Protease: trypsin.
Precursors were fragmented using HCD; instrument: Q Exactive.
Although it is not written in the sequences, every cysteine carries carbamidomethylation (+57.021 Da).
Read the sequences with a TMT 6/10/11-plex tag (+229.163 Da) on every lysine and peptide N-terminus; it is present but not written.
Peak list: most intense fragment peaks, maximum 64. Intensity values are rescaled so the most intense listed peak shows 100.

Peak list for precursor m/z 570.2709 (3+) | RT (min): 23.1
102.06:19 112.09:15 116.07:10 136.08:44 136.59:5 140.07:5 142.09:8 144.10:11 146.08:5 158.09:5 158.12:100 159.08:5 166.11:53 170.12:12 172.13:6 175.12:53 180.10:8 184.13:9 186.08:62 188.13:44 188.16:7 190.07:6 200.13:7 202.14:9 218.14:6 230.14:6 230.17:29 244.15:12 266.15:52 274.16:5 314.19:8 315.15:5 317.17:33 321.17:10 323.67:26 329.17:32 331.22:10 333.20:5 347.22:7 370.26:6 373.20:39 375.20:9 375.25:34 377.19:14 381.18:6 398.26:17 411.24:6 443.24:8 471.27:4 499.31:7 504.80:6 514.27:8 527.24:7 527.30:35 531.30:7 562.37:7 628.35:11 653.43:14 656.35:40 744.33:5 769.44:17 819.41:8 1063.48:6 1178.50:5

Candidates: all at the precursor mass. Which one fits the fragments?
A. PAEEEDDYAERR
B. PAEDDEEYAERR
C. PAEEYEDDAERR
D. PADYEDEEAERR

C - PAEEYEDDAERR. Matches (b and y ions) = 10 for A, 8 for B, 14 for C and 7 for D.

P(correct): 0.99
Fragment ions: 175.12 y1, 166.11 y2(2+), 266.15 y4(2+), 136.08 Imm-Y, 656.35 b4, 527.30 b3, 230.17 tag ion, 323.67 y5(2+), 102.06 Imm-E, 398.26 b2, 112.09 Imm-R-NH3, 628.35 a4, 331.22 y2, 819.41 b5, 314.19 y2-NH3, 443.24 y3-NH3, 514.27 y4-NH3, 499.31 a3, 527.24 y8(2+), 531.30 y4, 381.18 y6(2+), 370.26 a2, 1063.48 b7, 744.33 y6-NH3, 1178.50 b8, 315.15 y5-NH3(2+), 158.09 y1-NH3